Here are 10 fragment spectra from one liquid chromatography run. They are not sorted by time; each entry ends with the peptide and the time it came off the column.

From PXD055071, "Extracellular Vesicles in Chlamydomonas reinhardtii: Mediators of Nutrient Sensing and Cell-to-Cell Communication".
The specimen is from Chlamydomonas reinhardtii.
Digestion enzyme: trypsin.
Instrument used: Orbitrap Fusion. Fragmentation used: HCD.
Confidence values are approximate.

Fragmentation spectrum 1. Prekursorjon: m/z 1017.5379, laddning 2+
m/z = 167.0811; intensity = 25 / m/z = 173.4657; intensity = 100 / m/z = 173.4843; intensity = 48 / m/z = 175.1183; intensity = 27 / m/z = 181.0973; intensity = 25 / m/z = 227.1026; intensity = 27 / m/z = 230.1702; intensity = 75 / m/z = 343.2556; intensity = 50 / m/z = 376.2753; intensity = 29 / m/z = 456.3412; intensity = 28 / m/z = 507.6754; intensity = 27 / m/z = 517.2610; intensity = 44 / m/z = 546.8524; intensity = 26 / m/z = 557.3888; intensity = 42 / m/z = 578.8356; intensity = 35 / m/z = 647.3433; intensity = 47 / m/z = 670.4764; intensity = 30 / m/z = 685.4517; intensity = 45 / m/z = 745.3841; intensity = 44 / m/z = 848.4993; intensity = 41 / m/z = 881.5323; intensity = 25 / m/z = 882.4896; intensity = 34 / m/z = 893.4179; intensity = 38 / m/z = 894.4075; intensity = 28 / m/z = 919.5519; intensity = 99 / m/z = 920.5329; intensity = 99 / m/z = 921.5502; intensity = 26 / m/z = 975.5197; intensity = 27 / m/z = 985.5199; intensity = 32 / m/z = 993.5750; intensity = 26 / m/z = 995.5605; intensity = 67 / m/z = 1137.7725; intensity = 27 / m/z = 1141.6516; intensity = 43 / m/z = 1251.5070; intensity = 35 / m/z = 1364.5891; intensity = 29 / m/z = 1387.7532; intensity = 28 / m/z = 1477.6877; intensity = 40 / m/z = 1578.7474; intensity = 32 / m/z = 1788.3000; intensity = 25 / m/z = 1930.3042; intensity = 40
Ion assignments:
mz,ion
175.1183,y1 +R
647.3433,y5
893.4179,y7 +MD
1251.5070,y10 +NED
1364.5891,y11 +L
1477.6877,y12 +I
1578.7474,y13 +T
343.2556,b1 +(+229.16)-L
456.3412,b2 +L
557.3888,b3 +T
670.4764,b4 +I
1141.6516,b8
1387.7532,b10 +MD
230.1702,cleaved tag
Assignment: (+229.16)-LLTILNEDMDEETLR (almost certain)
RT (min): 35.5

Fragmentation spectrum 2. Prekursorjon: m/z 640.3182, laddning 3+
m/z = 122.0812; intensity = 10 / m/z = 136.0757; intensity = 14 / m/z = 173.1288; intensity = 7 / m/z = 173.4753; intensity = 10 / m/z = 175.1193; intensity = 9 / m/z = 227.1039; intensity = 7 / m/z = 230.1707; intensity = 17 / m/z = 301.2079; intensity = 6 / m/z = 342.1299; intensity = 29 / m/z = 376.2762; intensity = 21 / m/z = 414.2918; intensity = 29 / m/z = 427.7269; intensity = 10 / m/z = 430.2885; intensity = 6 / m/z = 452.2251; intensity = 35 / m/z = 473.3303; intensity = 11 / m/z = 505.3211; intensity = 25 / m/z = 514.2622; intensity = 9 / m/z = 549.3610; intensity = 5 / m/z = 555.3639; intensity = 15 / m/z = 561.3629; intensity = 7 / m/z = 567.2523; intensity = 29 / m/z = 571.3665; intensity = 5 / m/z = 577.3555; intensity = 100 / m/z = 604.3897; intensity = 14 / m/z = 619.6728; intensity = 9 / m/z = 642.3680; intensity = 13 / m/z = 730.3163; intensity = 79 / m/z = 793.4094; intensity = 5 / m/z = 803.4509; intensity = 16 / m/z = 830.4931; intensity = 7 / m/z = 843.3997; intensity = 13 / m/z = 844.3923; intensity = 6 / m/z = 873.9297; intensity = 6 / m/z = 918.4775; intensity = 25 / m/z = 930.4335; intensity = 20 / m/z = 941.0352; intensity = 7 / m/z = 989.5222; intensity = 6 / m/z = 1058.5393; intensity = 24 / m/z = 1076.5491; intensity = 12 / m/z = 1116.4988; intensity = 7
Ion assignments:
mz,ion
175.1193,y1 +R
452.2251,y3 +NY
567.2523,y4 +D
730.3163,y5 +Y
843.3997,y6 +I
930.4335,y7 +S
1116.4988,y9 +DA
301.2079,b1 +(+229.16)-A
414.2918,b2 +L
577.3555,b3 +Y
803.4509,b5 +PE
918.4775,b6 +D
989.5222,b7 +A
1076.5491,b8 +S
1058.5393,b8-H2O
549.3610,a3
227.1039,int. PE
342.1299,int. PED
136.0757,immonium Y
230.1707,cleaved tag
Assignment: (+229.16)-ALYPEDASIYDNYR (almost certain)
RT (min): 22.7

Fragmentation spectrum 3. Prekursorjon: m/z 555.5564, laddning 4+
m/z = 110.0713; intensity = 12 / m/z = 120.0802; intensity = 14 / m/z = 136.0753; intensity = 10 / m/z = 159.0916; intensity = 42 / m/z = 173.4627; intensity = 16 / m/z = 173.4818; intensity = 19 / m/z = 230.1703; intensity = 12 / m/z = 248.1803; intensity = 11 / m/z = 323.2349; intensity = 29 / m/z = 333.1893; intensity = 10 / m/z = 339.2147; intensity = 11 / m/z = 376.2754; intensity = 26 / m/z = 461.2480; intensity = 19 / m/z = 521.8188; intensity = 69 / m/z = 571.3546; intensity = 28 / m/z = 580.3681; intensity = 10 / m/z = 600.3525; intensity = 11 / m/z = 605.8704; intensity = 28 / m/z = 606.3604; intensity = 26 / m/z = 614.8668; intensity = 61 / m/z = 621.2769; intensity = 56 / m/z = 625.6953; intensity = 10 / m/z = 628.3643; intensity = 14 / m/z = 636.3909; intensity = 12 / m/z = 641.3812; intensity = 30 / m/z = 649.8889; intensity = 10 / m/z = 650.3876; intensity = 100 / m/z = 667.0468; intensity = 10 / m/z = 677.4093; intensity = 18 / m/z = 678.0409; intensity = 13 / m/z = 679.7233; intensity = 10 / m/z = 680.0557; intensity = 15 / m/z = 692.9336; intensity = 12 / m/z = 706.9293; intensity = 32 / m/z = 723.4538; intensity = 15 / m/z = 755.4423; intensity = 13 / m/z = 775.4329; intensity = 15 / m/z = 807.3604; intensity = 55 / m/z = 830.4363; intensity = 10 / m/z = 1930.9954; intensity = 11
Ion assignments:
mz,ion
333.1893,y3 +TGR
461.2480,y4 +Q
621.2769,y5 +C(+57.02)
807.3604,y6 +W
521.8188,b6++
571.3546,b7++ +V
614.8668,b8++ +S
650.3876,b9++ +A
706.9293,b10++ +L
605.8704,b8-H2O++
606.3604,b8-NH3++
641.3812,b9-H2O++
159.0916,immonium W
230.1703,cleaved tag
Assignment: (+229.16)-VK(+229.16)PGSDVSALWC(+57.02)QTGR (almost certain)
RT (min): 23.7

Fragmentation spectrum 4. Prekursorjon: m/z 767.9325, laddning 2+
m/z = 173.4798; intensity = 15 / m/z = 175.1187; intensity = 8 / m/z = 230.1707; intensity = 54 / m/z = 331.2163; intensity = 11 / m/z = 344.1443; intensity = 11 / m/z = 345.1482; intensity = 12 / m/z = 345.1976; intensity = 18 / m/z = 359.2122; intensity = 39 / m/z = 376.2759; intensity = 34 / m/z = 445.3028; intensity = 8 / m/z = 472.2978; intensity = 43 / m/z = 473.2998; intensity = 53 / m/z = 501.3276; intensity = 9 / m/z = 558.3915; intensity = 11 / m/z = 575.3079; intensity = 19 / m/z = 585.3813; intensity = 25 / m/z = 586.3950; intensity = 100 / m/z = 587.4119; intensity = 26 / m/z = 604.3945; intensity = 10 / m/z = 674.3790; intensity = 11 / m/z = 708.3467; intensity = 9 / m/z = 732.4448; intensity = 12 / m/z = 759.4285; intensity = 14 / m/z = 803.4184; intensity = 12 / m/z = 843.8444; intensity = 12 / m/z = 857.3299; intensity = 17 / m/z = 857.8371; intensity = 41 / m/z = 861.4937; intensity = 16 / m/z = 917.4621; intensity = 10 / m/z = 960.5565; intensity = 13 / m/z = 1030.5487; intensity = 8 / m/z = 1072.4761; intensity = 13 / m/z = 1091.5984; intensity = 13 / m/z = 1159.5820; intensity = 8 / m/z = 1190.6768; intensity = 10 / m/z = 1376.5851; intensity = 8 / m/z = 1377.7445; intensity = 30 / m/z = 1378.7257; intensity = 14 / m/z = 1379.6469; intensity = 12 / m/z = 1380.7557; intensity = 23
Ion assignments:
mz,ion
376.2759,y1 +K(+229.16)
732.4448,y4 +NIE
861.4937,y5 +E
960.5565,y6 +V
1091.5984,y7 +M
1190.6768,y8 +V
345.1976,b1 +(+229.16)-D
575.3079,b3 +VM
674.3790,b4 +V
803.4184,b5 +E
917.4621,b6 +N
1030.5487,b7 +I
1159.5820,b8 +E
230.1707,cleaved tag
Assignment: (+229.16)-DVMVENIEK(+229.16) (almost certain)
RT (min): 21.7

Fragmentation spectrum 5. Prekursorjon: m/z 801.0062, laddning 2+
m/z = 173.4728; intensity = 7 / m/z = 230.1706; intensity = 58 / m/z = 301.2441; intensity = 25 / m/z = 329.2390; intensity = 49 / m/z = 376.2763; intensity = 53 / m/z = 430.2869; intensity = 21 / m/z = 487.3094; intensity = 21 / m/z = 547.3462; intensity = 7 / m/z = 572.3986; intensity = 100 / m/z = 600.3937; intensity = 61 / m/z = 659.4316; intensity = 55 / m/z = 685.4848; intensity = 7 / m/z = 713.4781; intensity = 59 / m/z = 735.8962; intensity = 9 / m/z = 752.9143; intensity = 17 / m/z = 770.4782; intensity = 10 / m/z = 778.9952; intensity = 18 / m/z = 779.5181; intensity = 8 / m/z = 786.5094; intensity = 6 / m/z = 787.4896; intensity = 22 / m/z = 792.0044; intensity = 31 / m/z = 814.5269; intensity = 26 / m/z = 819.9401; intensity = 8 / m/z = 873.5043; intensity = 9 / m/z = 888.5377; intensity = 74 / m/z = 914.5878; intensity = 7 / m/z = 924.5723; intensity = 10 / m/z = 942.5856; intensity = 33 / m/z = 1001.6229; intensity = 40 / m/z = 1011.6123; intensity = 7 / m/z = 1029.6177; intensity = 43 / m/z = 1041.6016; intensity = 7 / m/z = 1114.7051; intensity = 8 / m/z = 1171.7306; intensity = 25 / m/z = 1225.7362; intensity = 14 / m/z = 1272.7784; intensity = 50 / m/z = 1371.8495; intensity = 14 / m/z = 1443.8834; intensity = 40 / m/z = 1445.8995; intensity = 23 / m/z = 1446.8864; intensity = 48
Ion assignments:
mz,ion
376.2763,y1 +K(+229.16)
572.3986,y3 +PV
659.4316,y4 +S
787.4896,y5 +Q
888.5377,y6 +T
1001.6229,y7 +I
1114.7051,y8 +L
1171.7306,y9 +G
1272.7784,y10 +T
329.2390,b1 +(+229.16)-V
430.2869,b2 +T
487.3094,b3 +G
600.3937,b4 +L
713.4781,b5 +I
814.5269,b6 +T
942.5856,b7 +Q
1029.6177,b8 +S
1225.7362,b10 +PV
924.5723,b7-H2O
1011.6123,b8-H2O
301.2441,a1
685.4848,a5
914.5878,a7
792.0044,precursor-H2O++
230.1706,cleaved tag
Assignment: (+229.16)-VTGLITQSPVK(+229.16) (almost certain)
RT (min): 24.9

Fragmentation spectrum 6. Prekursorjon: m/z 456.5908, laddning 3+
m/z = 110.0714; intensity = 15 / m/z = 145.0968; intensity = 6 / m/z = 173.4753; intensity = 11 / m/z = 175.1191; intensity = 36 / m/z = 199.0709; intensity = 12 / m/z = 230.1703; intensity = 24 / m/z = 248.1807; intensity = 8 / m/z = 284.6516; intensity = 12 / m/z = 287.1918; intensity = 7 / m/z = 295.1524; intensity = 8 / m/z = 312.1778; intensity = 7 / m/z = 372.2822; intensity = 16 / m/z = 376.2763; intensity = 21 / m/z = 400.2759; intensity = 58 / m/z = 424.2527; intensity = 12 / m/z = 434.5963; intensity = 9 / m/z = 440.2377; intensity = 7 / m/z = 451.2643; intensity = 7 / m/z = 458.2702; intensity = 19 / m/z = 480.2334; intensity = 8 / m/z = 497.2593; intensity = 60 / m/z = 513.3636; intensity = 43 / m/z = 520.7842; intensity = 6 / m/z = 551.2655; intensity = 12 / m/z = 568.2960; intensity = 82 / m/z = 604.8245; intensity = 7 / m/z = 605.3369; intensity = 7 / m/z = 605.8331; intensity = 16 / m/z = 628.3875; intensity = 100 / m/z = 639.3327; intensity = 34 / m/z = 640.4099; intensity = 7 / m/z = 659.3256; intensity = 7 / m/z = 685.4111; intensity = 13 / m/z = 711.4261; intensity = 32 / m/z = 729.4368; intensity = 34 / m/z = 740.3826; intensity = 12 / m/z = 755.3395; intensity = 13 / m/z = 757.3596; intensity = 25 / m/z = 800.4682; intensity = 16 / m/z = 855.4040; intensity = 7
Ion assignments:
mz,ion
175.1191,y1 +R
312.1778,y2 +H
440.2377,y3 +Q
497.2593,y4 +G
568.2960,y5 +A
284.6516,y5++
639.3327,y6 +A
740.3826,y7 +T
855.4040,y8 +D
287.1918,b1 +(+229.16)-G
400.2759,b2 +L
513.3636,b3 +I
628.3875,b4 +D
729.4368,b5 +T
800.4682,b6 +A
295.1524,y2-NH3
480.2334,y4-NH3
551.2655,y5-NH3
711.4261,b5-H2O
372.2822,a2
110.0714,immonium H
230.1703,cleaved tag
Assignment: (+229.16)-GLIDTAAGQHR (almost certain)
RT (min): 11.3

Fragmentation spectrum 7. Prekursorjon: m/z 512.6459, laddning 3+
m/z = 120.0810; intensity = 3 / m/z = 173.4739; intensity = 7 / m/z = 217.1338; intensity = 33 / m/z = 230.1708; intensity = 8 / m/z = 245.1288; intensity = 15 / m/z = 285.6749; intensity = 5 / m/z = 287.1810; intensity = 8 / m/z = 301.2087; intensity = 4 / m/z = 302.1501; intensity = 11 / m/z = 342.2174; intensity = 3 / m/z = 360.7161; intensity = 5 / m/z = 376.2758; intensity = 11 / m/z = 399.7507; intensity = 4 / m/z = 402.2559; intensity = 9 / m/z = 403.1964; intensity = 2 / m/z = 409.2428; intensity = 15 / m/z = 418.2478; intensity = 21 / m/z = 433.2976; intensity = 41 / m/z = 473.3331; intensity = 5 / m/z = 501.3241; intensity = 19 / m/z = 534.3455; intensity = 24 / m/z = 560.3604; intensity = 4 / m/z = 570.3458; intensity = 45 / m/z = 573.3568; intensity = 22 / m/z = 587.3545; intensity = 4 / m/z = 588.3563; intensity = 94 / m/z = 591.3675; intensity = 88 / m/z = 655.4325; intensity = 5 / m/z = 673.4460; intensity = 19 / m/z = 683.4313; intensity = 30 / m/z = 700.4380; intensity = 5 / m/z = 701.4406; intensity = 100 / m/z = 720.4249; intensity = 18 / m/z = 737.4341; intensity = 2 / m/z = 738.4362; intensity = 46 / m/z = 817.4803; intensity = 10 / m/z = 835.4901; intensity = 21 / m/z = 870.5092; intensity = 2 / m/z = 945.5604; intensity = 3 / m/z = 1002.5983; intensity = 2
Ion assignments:
mz,ion
376.2758,y1 +K(+229.16)
433.2976,y2 +G
534.3455,y3 +T
591.3675,y4 +G
738.4362,y5 +F
835.4901,y6 +P
418.2478,y6++
301.2087,b1 +(+229.16)-A
402.2559,b2 +T
501.3241,b3 +V
588.3563,b4 +S
701.4406,b5 +L
945.5604,b7 +PF
573.3568,y4-H2O
287.1810,y4-H2O++
720.4249,y5-H2O
360.7161,y5-H2O++
817.4803,y6-H2O
409.2428,y6-H2O++
570.3458,b4-H2O
683.4313,b5-H2O
473.3331,a3
560.3604,a4
673.4460,a5
217.1338,int. PF-CO
245.1288,int. PF
302.1501,int. PFG
403.1964,int. PFGT
120.0810,immonium F
230.1708,cleaved tag
Assignment: (+229.16)-ATVSLPFGTGK(+229.16) (almost certain)
RT (min): 27.1

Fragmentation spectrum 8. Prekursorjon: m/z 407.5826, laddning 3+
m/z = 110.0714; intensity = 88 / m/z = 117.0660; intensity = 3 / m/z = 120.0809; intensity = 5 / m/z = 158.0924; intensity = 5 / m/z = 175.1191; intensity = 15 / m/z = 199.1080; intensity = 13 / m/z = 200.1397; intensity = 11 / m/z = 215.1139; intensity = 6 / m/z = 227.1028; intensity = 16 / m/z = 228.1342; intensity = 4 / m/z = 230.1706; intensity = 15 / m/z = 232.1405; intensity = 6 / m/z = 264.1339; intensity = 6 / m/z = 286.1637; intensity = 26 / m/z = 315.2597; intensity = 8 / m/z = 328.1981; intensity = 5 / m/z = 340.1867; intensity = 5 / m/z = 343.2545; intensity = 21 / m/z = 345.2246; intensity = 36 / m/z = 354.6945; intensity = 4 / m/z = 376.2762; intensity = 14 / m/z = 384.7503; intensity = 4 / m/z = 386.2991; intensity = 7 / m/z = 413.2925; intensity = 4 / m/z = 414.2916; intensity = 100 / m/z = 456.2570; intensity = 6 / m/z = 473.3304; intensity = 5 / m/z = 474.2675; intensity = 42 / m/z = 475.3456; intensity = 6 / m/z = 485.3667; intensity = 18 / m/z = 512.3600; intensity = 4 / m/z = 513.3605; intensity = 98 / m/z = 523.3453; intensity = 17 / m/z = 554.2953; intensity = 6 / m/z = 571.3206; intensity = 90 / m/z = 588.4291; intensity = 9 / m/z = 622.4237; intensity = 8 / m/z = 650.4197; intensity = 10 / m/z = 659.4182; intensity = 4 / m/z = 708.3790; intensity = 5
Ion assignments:
mz,ion
175.1191,y1 +R
232.1405,y2 +G
345.2246,y3 +L
474.2675,y4 +E
571.3206,y5 +P
286.1637,y5++
708.3790,y6 +H
354.6945,y6++
343.2545,b1 +(+229.16)-I
414.2916,b2 +A
513.3605,b3 +V
650.4197,b4 +H
158.0924,y1-NH3
215.1139,y2-NH3
328.1981,y3-NH3
456.2570,y4-H2O
554.2953,y5-NH3
315.2597,a1
386.2991,a2
485.3667,a3
622.4237,a4
199.1080,int. PE-CO
227.1028,int. PE
340.1867,int. PEL
110.0714,immonium H
230.1706,cleaved tag
Assignment: (+229.16)-IAVHPELGR (almost certain)
RT (min): 14.7

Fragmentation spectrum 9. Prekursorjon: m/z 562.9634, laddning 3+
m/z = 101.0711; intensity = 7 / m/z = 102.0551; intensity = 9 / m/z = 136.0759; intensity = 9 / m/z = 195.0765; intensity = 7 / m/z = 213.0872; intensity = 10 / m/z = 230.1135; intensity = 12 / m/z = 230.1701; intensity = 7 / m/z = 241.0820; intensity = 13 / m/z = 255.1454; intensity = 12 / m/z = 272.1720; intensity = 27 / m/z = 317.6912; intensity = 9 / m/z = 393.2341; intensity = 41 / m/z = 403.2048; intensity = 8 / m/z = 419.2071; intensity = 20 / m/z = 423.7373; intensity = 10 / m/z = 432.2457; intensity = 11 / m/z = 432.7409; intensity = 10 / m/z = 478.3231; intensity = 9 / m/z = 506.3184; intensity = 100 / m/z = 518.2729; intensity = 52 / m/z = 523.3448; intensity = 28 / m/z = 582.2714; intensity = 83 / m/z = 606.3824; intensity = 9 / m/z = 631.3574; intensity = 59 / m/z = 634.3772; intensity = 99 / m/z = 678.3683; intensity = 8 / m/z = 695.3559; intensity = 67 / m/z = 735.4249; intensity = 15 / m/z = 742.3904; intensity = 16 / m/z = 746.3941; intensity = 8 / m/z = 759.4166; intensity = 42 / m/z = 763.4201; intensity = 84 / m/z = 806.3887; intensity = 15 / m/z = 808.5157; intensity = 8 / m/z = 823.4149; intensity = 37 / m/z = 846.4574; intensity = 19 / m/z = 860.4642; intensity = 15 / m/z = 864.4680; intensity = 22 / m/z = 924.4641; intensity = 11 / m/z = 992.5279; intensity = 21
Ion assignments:
mz,ion
272.1720,y2 +PR
419.2071,y3 +M(+15.99)
582.2714,y4 +Y
695.3559,y5 +L
823.4149,y6 +Q
924.4641,y7 +T
393.2341,b1 +(+229.16)-Y
506.3184,b2 +L
634.3772,b3 +Q
763.4201,b4 +E
864.4680,b5 +T
992.5279,b6 +Q
255.1454,y2-NH3
518.2729,y4-CH4SO
631.3574,y5-CH4SO
759.4166,y6-CH4SO
806.3887,y6-NH3
860.4642,y7-CH4SO
746.3941,b4-NH3
846.4574,b5-H2O
478.3231,a2
606.3824,a3
735.4249,a4
230.1135,int. TQ
101.0711,immonium Q
102.0551,immonium E
136.0759,immonium Y
230.1701,cleaved tag
Assignment: (+229.16)-YLQETQLYM(+15.99)PR (almost certain)
RT (min): 21.5

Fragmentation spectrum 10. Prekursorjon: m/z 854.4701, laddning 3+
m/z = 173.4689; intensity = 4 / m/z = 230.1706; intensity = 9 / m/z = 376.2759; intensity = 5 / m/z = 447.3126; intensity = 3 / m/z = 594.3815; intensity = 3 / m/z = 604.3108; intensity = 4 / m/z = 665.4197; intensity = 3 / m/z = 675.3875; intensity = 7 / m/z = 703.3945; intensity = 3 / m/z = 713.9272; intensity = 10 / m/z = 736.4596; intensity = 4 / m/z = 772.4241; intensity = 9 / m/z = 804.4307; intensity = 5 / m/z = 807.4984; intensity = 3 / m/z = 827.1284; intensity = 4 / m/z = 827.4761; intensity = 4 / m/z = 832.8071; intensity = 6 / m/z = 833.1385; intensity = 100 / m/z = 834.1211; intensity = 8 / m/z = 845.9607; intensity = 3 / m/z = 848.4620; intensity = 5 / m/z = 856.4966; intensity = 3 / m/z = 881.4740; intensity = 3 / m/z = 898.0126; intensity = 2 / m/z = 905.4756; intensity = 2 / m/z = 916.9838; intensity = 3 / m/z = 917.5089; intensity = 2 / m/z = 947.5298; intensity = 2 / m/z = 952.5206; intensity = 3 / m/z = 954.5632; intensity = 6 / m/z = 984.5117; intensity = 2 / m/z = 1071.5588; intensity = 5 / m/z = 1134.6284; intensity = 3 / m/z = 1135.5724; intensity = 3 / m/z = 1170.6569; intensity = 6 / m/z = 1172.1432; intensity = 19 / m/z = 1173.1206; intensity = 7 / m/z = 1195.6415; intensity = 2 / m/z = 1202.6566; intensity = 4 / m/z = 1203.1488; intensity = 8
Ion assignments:
mz,ion
376.2759,y1 +K(+229.16)
447.3126,y2 +A
594.3815,y3 +F
665.4197,y4 +A
736.4596,y5 +A
807.4984,y6 +A
954.5632,y7 +F
713.9272,y9++ +K(+229.16)D
856.4966,y12++ +GID
604.3108,b4
703.3945,b5 +V
804.4307,b11++
984.5117,b15++
1071.5588,b9-CH4SO
675.3875,a5
833.1385,precursor-CH4SO+++
848.4620,precursor-H2O+++
230.1706,cleaved tag
Assignment: (+229.16)-STGEVM(+15.99)GIDK(+229.16)DFAAAFAK(+229.16) (almost certain)
RT (min): 30.6